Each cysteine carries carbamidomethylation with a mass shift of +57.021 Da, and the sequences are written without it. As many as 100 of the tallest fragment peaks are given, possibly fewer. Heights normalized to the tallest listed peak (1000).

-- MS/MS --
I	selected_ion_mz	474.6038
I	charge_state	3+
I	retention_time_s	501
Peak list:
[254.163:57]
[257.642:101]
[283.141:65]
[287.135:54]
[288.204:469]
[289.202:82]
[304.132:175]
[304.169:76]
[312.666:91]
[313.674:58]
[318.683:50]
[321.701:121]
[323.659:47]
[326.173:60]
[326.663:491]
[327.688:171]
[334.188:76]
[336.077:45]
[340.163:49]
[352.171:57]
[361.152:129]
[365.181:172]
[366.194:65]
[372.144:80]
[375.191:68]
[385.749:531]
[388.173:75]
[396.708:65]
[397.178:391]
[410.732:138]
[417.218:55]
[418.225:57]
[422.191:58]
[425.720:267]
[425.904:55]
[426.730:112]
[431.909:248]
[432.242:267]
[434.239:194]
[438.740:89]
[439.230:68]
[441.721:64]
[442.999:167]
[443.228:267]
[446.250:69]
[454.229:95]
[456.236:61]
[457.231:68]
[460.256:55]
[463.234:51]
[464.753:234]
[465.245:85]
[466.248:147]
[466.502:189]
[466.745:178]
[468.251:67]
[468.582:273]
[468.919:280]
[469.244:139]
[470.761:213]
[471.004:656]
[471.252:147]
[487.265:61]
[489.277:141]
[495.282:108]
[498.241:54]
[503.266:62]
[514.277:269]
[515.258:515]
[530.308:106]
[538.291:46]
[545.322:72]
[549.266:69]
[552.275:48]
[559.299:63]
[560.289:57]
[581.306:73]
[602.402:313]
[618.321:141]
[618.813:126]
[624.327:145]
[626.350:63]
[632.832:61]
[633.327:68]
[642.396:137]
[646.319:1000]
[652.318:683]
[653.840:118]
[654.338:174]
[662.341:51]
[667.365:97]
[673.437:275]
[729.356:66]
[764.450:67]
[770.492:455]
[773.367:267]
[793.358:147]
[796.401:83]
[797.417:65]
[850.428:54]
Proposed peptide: RAASEHPASVLRK
Reliability: secure
PTMs: none | Monoisotopic mass: 1420.7899 Da | Mass error: -0.2 ppm | Explained intensity: 23% | Cleavages seen: 5 of 12 | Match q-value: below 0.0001 | From protein: D-alanine-D-alanine ligase family protein (MXAN_4097, Q1D4Z8) | Organism: Myxococcus xanthus
Peak annotations:
326.663 → b6 2+
375.191 → b7 2+
385.749 → y7 2+
454.229 → b9 2+
487.265 → a5
515.258 → b5
602.402 → y5
624.327 → a6
652.318 → b6
673.437 → y6
770.492 → y7

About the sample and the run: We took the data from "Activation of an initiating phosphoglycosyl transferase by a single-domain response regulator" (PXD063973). The origin of the sample is Myxococcus xanthus DK 1622. Conditions of this sample: strain: DK1622 background; material: cells. The digesting enzyme was trypsin. The fragmentation method was HCD, and the measurements were made on Orbitrap Exploris 480.